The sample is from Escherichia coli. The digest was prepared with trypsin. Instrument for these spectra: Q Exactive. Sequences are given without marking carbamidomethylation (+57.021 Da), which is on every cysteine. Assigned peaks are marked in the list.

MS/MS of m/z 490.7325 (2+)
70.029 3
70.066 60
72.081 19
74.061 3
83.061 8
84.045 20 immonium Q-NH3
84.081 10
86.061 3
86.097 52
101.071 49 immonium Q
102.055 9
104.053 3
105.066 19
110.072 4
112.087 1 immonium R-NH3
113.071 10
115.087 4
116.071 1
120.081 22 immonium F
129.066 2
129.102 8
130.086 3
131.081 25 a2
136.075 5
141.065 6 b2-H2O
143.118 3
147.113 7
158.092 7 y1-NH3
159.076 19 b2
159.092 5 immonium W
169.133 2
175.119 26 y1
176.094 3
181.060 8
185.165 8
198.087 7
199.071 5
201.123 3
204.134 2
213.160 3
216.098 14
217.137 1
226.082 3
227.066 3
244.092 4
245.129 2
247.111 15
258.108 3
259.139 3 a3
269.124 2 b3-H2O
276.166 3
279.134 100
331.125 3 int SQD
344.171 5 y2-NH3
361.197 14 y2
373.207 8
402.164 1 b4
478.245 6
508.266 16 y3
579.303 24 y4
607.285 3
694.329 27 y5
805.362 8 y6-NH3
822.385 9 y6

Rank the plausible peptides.
ASQDAFWR, probability 99%